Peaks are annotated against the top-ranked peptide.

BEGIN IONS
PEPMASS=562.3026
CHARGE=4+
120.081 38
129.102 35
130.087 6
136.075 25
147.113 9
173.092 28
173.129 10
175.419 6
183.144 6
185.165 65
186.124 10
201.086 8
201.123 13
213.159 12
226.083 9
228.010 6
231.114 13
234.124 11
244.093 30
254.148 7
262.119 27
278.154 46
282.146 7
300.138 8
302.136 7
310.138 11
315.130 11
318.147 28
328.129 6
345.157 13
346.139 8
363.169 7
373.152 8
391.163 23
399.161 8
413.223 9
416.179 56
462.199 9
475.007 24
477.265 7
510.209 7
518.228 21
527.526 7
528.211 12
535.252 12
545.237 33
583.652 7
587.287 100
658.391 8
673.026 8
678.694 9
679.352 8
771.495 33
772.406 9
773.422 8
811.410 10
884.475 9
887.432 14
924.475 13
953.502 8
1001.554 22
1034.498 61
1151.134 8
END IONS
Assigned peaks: 147.11: y1 | 278.15: y2 | 587.29: y5 | 772.41: y7 | 887.43: y8 | 1034.50: y9 | 678.69: y18³⁺ | 213.16: b2 | 129.10: y1-H2O | 130.09: y1-NH3 | 185.17: a2 | 310.14: int PPD | 120.08: immonium F | 136.08: immonium Y
Putative IDs:
- LVENGIKPVYVFDGKPPDMK, probability 0.90
PTMs: none
Molecular formula: C104H164N24O29S
Calculated mass: 2245.1817 Da
Precursor mass error: -0.2 ppm
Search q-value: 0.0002
Observed mass: 2245.181 Da
Order not fixed by the main ion series: L1-V2, E3-V11, G14-K15, P16-D18

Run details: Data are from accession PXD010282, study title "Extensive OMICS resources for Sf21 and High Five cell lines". Organisms in this study: Spodoptera frugiperda and Trichoplusia ni. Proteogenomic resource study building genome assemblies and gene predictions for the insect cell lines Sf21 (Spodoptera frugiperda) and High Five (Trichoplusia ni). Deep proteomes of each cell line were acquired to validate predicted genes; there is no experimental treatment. Sample conditions: strain: High Five; material: cells; extract: tryptic peptides, high pH reversed-phase prefractionated; method: MaxQuant Andromeda peak list, HCD FTMS. enzyme=trypsin. Processing: isotope clusters collapsed and converted to charge 1; other peaks left as measured.